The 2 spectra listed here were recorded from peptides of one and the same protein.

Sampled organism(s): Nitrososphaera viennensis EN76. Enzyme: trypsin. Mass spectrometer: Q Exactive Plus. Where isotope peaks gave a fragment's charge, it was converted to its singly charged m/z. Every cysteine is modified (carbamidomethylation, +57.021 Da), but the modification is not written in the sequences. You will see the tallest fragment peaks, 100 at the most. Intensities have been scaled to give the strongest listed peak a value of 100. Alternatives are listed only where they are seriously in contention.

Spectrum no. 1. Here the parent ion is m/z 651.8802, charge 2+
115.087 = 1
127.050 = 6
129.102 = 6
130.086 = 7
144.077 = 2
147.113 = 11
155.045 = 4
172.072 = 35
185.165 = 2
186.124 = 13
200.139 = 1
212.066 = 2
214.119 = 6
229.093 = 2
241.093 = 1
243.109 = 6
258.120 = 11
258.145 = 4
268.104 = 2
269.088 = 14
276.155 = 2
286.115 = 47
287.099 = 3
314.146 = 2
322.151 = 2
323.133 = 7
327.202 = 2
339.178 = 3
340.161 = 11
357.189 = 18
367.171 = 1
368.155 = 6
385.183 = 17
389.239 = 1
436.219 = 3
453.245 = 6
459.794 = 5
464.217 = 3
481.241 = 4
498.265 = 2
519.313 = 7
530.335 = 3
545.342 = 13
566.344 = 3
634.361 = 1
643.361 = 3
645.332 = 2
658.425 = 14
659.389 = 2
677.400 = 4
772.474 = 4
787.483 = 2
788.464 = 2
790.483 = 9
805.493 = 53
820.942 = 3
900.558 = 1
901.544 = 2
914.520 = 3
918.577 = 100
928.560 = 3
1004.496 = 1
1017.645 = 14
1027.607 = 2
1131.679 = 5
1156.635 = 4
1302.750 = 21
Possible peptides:
#1 GNNVLFIRLEK, probability 99%
Peak identities: 129.102 -> y1-H2O, 130.086 -> y1-NH3, 144.077 -> a2, 147.113 -> y1, 155.045 -> b2-NH3, 172.072 -> b2, 186.124 -> internal NV-CO, 214.119 -> internal NV, 229.093 -> internal NN, 258.120 -> a3, 258.145 -> y2-H2O, 268.104 -> b3-H2O, 269.088 -> b3-NH3, 276.155 -> y2, 286.115 -> b3, 327.202 -> internal NVL, 357.189 -> a4, 367.171 -> b4-H2O, 368.155 -> b4-NH3, 385.183 -> b4, 389.239 -> y3, 459.794 -> y7(2+), 481.241 -> b5-NH3, 498.265 -> b5, 545.342 -> y4, 566.344 -> y9(2+), 643.361 -> precursor-NH3(2+), 645.332 -> b6, 658.425 -> y5, 787.483 -> y6-H2O, 788.464 -> y6-NH3, 805.493 -> y6, 900.558 -> y7-H2O, 901.544 -> y7-NH3, 914.520 -> b8, 918.577 -> y7, 1017.645 -> y8, 1027.607 -> b9, 1131.679 -> y9, 1302.750 -> precursor

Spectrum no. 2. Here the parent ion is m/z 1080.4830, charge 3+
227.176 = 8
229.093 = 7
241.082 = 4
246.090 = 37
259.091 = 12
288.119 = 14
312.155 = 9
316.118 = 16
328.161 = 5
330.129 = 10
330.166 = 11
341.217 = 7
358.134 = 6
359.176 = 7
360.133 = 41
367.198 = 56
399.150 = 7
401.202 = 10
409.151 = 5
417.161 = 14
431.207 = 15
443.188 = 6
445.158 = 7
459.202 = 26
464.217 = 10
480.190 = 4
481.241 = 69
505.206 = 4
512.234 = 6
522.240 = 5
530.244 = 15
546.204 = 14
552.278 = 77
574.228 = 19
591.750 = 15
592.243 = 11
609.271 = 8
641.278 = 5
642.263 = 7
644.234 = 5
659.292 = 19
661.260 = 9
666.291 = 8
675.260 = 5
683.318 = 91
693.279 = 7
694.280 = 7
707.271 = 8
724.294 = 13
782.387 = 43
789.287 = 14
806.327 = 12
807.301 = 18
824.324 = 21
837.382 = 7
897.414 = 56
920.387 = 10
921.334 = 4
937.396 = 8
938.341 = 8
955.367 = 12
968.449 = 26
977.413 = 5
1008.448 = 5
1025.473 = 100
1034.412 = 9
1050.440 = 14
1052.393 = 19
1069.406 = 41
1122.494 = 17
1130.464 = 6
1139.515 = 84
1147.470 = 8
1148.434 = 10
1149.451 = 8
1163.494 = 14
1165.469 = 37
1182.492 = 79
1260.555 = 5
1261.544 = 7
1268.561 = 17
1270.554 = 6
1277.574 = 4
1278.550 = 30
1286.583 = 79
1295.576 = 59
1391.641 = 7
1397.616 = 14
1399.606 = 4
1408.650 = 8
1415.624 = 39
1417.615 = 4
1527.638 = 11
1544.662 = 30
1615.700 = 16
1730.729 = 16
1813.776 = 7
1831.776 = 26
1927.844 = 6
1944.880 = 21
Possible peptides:
#1 MNNVDSYMNLILTDAEEFNGADVMANYGK, probability 99%
Peak identities: 227.176 -> internal LI, 229.093 -> internal NN, 241.082 -> internal EE-H2O, 246.090 -> b2, 259.091 -> internal EE, 288.119 -> internal TDA, 312.155 -> internal LTD-H2O, 328.161 -> internal NNV, 330.129 -> internal AEE, 330.166 -> internal LTD, 341.217 -> internal NLI, 358.134 -> internal NGAD, 359.176 -> internal MNL, 360.133 -> b3, 367.198 -> y3, 401.202 -> internal LTDA, 409.151 -> internal YMN, 417.161 -> internal TDAE, 431.207 -> a4, 443.188 -> internal NNVD, 445.158 -> internal DAEE, 459.202 -> b4, 464.217 -> y4-NH3, 480.190 -> internal MANY, 481.241 -> y4, 522.240 -> internal YMNL, 552.278 -> y5, 574.228 -> b5, 644.234 -> b6-NH3, 661.260 -> b6, 666.291 -> y6-NH3, 683.318 -> y6, 782.387 -> y7, 807.301 -> b7-NH3, 824.324 -> b7, 897.414 -> y8, 938.341 -> b8-NH3, 955.367 -> b8, 968.449 -> y9, 1008.448 -> y10-NH3, 1025.473 -> y10, 1069.406 -> b9, 1122.494 -> y11-NH3, 1139.515 -> y11, 1165.469 -> b10-NH3, 1182.492 -> b10, 1268.561 -> y12-H2O, 1277.574 -> b11-H2O, 1278.550 -> b11-NH3, 1286.583 -> y12, 1295.576 -> b11, 1391.641 -> b12-NH3, 1397.616 -> y13-H2O, 1408.650 -> b12, 1415.624 -> y13, 1527.638 -> y14-NH3, 1544.662 -> y14, 1615.700 -> y15, 1730.729 -> y16, 1813.776 -> y17-H2O, 1831.776 -> y17, 1927.844 -> y18-NH3

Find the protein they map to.
Putative snRNP Sm-like protein (NVIE_004300, A0A060HGZ8).

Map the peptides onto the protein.
MNNVDSYMNLILTDAEEFNGADVMANYGK (38-66), GNNVLFIRLEK (71-81).

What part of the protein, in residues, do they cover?
Out of 83 residues, 40; that is 48%.